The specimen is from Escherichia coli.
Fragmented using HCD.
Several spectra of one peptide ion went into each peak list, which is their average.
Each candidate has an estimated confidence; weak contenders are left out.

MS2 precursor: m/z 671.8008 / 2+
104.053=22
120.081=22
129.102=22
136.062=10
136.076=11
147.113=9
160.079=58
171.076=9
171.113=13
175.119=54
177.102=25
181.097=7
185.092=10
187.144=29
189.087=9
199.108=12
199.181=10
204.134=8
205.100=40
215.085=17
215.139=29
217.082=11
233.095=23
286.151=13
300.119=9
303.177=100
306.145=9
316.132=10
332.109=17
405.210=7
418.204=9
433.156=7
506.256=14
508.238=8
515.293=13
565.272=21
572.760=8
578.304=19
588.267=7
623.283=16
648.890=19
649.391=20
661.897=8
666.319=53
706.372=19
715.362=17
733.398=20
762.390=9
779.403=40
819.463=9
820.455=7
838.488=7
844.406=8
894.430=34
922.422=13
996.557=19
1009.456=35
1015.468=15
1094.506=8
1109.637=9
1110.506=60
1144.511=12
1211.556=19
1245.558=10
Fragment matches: {"y2": 303.177, "y9": 1110.506, "y1": 175.119, "y5": 666.319, "y6": 779.403, "a2": 205.100, "y8": 1009.456, "y7": 894.430, "int LT-CO": 187.144, "int LT": 215.139, "b2": 233.095, "imm F": 120.081, "imm M": 104.053, "y4": 565.272, "y10": 1211.556, "int TDD": 332.109, "b2-H2O": 215.085, "y2-NH3": 286.151, "int TD": 217.082, "b3-H2O": 316.132, "a3": 306.145, "y3": 418.204, "int TD-CO": 189.087, "int TTDD": 433.156}
Proposed peptide: MTTDDLTFDQR
Confidence in the match: confident, 99%
Modifications: none | Explained intensity: 56% | Order not fixed by the main ion series: none